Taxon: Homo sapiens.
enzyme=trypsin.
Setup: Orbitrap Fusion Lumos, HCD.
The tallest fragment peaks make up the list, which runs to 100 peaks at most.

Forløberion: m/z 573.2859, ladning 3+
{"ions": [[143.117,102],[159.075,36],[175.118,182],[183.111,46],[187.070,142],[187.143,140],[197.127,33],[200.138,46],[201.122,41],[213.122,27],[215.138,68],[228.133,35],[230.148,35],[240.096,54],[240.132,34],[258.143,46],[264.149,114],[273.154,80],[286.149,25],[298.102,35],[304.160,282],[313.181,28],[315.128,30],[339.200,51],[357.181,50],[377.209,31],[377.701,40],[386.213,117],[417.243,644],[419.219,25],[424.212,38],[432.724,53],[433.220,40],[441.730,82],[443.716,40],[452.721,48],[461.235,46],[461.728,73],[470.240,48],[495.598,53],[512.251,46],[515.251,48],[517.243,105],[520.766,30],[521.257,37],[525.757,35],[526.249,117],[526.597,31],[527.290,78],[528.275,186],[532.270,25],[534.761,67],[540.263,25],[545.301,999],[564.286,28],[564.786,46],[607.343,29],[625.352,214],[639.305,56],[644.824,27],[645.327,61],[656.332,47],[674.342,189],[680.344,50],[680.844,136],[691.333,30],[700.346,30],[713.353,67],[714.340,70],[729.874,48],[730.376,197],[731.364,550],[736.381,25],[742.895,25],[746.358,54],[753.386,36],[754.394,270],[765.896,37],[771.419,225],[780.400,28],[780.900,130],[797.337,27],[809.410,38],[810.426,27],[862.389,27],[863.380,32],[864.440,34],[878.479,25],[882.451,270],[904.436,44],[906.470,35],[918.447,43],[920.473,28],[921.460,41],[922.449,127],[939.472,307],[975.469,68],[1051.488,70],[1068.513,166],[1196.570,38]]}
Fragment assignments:
175.118 → y1
304.160 → y2
417.243 → y3
545.301 → y4
273.154 → y4++
674.342 → y5
731.364 → y6
215.138 → b2
730.376 → b6
286.149 → y2-H2O
527.290 → y4-H2O
528.275 → y4-NH3
264.149 → y4-H2O++
656.332 → y5-H2O
713.353 → y6-H2O
714.340 → y6-NH3
357.181 → y6-H2O++
197.127 → b2-H2O
187.143 → a2
159.075 → int. GE-CO
187.070 → int. GE
315.128 → int. EQG
Best candidate: TLVMLD(+57.02)EQGEQLER, probability 0.25; or (+57.02)-TLVMLDEQGEQLER, probability 0.20; or TLVM(+57.02)LDEQGEQLER, probability 0.10
Precursor neutral mass: 1716.836 Da